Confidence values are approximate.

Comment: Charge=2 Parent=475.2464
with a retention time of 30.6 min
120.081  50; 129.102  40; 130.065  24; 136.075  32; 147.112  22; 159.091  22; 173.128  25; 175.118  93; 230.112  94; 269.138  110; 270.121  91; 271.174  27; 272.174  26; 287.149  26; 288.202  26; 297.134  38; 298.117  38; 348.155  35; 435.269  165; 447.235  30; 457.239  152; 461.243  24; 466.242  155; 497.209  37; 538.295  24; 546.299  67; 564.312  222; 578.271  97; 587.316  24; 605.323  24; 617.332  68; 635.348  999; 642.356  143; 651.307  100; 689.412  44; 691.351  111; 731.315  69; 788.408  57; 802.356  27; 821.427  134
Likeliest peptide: QWAEFIR
Confidence: 0.99
Monoisotopic mass: 948.4818 Da | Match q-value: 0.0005 | Observed mass: 948.478 Da | Order not fixed by the main ion series: none
Ions assigned:
120.081  50 [Imm-F]; 129.102  40 [?]; 130.065  24 [?]; 136.075  32 [?]; 147.112  22 [?]; 159.091  22 [Imm-W]; 173.128  25 [?]; 175.118  93 [y1]; 230.112  94 [?]; 269.138  110 [?]; 270.121  91 [?]; 271.174  27 [y2-NH3]; 272.174  26 [?]; 287.149  26 [a2]; 288.202  26 [y2]; 297.134  38 [b2-H2O]; 298.117  38 [b2-NH3]; 348.155  35 [int AEF]; 435.269  165 [y3]; 447.235  30 [?]; 457.239  152 [?]; 461.243  24 [?]; 466.242  155 [p-H2O²⁺]; 497.209  37 [b4-H2O]; 538.295  24 [?]; 546.299  67 [y4-H2O]; 564.312  222 [y4]; 578.271  97 [?]; 587.316  24 [?]; 605.323  24 [?]; 617.332  68 [y5-H2O]; 635.348  999 [y5]; 642.356  143 [?]; 651.307  100 [?]; 689.412  44 [?]; 691.351  111 [?]; 731.315  69 [?]; 788.408  57 [?]; 802.356  27 [?]; 821.427  134 [y6]

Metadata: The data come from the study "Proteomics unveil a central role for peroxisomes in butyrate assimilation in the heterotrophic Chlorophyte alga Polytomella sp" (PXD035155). The sample is from Polytomella sp. SAG 198.80. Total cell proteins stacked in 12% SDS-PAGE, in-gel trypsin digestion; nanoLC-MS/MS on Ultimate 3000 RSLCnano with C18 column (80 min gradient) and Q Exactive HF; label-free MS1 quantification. Sample conditions: strain: SAG 198.80; material: cells; medium: HBP medium with butyrate (1 gC/L); time: exponential growth phase. Protein digestion was performed with trypsin. Measurements were performed with Q Exactive HF as the instrument.